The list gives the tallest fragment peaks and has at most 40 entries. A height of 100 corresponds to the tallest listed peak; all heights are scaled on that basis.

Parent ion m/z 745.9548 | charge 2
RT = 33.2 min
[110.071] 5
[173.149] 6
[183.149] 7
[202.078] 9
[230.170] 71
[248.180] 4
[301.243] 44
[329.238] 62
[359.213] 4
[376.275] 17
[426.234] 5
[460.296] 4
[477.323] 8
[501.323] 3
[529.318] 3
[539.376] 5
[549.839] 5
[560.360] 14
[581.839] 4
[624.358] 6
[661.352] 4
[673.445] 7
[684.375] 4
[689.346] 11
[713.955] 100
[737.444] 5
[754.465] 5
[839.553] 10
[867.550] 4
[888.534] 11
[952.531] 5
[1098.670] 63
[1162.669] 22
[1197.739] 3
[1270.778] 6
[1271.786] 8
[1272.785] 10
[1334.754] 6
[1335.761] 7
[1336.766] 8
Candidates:
  [+229.1629]-VPISQIM[+15.9949]TK[+229.1629], 99%
Chemical formula: C61[13C]8H121N13[15N]2O18S
Error: +0.4 ppm
Intensity explained: 81%
Bonds covered: 6 of 8
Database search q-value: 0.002
Protein: CBS domain-containing protein (EU348_01205, A0A411DHM5)
Location: 5-13
Stretches of unproven order: P2-I3, S4-Q5
Annotation: [(713.955, "parent-CH4SO(2+)"), (230.170, "intact tag"), (1098.670, "y8-CH4SO"), (329.238, "b1"), (301.243, "a1"), (1162.669, "y8"), (376.275, "y1"), (560.360, "y3-CH4SO"), (888.534, "y6-CH4SO"), (839.553, "a6"), (477.323, "y2"), (673.445, "y4-CH4SO"), (624.358, "y3"), (952.531, "y6"), (754.465, "b5"), (549.839, "y8-CH4SO(2+)"), (426.234, "int. PISQ"), (737.444, "y4"), (539.376, "b3"), (867.550, "b6"), (460.296, "y2-NH3"), (581.839, "y8(2+)")]

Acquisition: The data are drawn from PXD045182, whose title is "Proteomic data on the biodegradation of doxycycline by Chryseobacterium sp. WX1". Sampled organism(s): Chryseobacterium sp. P567. Sample details: strain: WX1; material: cells; time: 24 h; medium: doxycycline degradation medium. Proteolysis was carried out with trypsin. The mass spectrometer used was Orbitrap Exploris 480, with HCD as the fragmentation method.